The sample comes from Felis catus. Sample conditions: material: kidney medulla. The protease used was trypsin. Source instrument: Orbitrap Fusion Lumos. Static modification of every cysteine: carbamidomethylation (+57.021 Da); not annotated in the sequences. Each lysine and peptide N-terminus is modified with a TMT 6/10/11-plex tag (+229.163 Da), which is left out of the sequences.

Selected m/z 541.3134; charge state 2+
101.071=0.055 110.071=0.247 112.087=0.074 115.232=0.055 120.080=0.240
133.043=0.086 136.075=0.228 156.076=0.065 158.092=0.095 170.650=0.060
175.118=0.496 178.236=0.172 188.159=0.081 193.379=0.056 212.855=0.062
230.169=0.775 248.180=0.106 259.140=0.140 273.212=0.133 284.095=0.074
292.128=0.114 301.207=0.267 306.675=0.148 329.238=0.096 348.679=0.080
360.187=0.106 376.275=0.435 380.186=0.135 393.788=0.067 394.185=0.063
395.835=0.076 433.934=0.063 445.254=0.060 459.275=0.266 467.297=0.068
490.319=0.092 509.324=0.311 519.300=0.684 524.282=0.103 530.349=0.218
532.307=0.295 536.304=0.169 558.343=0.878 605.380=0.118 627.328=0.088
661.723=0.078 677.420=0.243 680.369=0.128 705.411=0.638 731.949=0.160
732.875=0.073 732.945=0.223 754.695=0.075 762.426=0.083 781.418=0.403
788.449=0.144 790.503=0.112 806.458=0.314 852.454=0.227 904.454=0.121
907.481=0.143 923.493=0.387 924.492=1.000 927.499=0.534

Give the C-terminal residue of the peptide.
R, arginine.

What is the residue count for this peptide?
It contains 8 residues.

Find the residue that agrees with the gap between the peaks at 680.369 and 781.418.
The spacing comes out at 101.049. That corresponds to threonine (T), residue mass 101.048.

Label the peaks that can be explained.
{"imm. R-NH3": 112.087, "imm. F": 120.080, "y1-NH3": 158.092, "y1": 175.118, "intact tag": 230.169, "y2-NH3": 259.140, "a1": 273.212, "b1": 301.207, "y3-NH3": 360.187, "b3": 459.275, "y4": 524.282, "a4": 530.349, "precursor-H2O++": 532.307, "b4": 558.343, "a5": 677.420, "y6": 680.369, "b5": 705.411, "y7": 781.418, "b6-H2O": 788.449, "b6": 806.458}

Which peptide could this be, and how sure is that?
  ATGVFTTR - 99%

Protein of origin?
Fibronectin (FN1, A0ABI7ZUC0), residues 1078 to 1085.

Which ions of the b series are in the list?
b1, b3, b4, b5 and b6.

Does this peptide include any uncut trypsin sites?
Missed sites: 0.

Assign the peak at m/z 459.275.
The peak at m/z 459.275 is the ion b3, which here means the first 3 residues (ATG), charge 1+.